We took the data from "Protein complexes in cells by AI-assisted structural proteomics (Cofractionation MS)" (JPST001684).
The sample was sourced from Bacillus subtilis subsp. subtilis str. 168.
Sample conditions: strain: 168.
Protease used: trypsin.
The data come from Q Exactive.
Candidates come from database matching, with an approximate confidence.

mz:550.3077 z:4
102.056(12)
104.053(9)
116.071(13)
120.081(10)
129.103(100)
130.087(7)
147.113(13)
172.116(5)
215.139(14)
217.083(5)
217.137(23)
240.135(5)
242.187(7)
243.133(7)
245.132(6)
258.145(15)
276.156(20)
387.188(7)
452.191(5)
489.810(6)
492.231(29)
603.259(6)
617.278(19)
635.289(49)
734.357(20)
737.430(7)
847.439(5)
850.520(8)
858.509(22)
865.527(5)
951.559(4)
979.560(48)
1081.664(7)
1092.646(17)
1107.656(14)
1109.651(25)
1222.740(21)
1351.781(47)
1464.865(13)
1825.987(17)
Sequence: MLKPLGDRVVIELVE[+14.0157]SEEK (90%)
Modified residues: methylation on E15; Elemental formula: C97H168N24O31S; Calculated mass: 2197.2028 Da; Precursor error: -0.5 ppm; Share of listed intensity explained: 74%; Bond coverage: 10 of 18; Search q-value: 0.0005; Species: Bacillus subtilis; Residues whose order the peaks leave open: M1-L2, P4-V10, S16-E17
Assignments: y1-H2O at 129.10, y5 at 635.29, b12 at 1351.78, y4 at 492.23, b10 at 1109.65, a2 at 217.14, b11 at 1222.74, y6 at 734.36, y2 at 276.16, y5-H2O at 617.28, y16 at 1825.99, y2-H2O at 258.15, int(IE-CO) at 215.14, y1 at 147.11, b13 at 1464.87, imm. E at 102.06, imm. M at 104.05, y1-NH3 at 130.09, int(IE) at 243.13, int(LK) at 242.19, y3-H2O at 387.19, a10 at 1081.66, b2 at 245.13, int(SE) at 217.08, y7 at 847.44